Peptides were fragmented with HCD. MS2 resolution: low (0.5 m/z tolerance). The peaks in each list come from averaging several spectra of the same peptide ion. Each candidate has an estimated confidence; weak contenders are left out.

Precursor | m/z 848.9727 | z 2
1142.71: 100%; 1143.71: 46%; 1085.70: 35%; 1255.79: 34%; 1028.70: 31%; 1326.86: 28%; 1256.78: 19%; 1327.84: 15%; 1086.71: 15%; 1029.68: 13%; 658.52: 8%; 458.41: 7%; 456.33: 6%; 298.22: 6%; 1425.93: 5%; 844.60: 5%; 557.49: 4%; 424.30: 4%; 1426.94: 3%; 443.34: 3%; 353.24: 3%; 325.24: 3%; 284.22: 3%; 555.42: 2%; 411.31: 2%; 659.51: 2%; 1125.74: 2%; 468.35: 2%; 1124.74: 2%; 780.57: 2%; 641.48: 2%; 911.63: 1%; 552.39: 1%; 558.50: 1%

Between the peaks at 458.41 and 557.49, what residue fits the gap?
The difference is 99.08, which corresponds to valine (V), residue mass 99.07.

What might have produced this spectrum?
{"DGVVALGGPSWTVLLGR": 0.99}

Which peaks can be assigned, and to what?
353.24: b4-H2O
424.30: b5-H2O
458.41: y4
555.42: b6
557.49: y5
558.50: y5 isotope
658.52: y6
659.51: y6 isotope
844.60: y7
1028.70: y9
1029.68: y9 isotope
1085.70: y10
1086.71: y10 isotope
1124.74: y11-H2O
1125.74: y11-NH3
1142.71: y11
1143.71: y11 isotope
1255.79: y12
1256.78: y12 isotope
1326.86: y13
1327.84: y13 isotope
1425.93: y14
1426.94: y14 isotope

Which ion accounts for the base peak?
The ion observed at m/z 1142.71 is y11. It represents the last 11 residues (GGPSWTVLLGR), charge 1+.

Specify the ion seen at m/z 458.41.
m/z 458.41 corresponds to y4, i.e. the last 4 residues (LLGR), charge 1+.

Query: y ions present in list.
y4, y5, y6, y7, y9, y10, y11, y12, y13 and y14.